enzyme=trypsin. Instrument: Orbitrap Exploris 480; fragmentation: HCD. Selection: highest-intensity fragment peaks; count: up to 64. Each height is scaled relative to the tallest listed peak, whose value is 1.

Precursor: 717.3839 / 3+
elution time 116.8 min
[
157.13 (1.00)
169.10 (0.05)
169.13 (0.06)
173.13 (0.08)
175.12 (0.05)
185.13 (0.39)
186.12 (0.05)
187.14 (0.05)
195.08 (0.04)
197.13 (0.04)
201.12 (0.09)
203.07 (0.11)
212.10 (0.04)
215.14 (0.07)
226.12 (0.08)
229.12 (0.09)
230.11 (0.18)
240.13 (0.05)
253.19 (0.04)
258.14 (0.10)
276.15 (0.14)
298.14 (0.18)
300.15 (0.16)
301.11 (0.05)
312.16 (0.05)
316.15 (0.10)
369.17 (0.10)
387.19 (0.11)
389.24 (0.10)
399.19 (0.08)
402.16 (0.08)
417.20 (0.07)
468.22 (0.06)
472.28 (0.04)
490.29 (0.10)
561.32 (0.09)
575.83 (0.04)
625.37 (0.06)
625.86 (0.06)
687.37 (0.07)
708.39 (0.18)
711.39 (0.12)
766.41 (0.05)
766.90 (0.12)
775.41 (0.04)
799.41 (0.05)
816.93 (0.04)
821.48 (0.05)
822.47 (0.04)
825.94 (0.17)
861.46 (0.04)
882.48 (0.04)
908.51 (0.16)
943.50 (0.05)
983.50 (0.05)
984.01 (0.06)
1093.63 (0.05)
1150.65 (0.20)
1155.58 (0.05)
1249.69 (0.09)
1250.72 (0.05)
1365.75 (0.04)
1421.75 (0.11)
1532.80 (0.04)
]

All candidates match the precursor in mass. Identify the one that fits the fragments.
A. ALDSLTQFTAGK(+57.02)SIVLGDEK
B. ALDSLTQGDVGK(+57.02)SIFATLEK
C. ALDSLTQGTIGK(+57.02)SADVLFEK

The answer is ALDSLTQGDVGK(+57.02)SIFATLEK, option B. Matched b and y ions by option: 10 for A, 20 for B and 10 for C.

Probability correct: 90%
Assignments: 157.13 a2, 185.13 b2, 1150.65 y10, 230.11 TQ internal, 298.14 LDS-H2O internal, 708.39 y6, 825.94 y15²⁺, 908.51 y8, 300.15 b3, 276.15 y2, 766.90 y14-NH3²⁺, 711.39 y13²⁺, 1421.75 y13, 203.07 DS internal, 387.19 b4, 369.17 b4-H2O, 316.15 LDS internal, 490.29 y4, 389.24 y3, 258.14 y2-H2O, 229.12 LD internal, 201.12 SL internal, 561.32 y5, 402.16 TQGD internal, 173.13 SL-CO internal, 417.20 DSLT internal, 215.14 LT internal, 984.01 y18²⁺ M+1, 625.37 y11²⁺, 1093.63 y9, 766.41 y14-H2O²⁺, 301.11 QGD internal, 821.48 y7, 983.50 y18²⁺, 187.14 LT-CO internal, 882.48 y16²⁺, 212.10 TQ-H2O internal, 472.28 y4-H2O, 197.13 LT-H2O internal, 575.83 y10²⁺, 1532.80 y14-NH3, 775.41 y14²⁺, 816.93 y15-H2O²⁺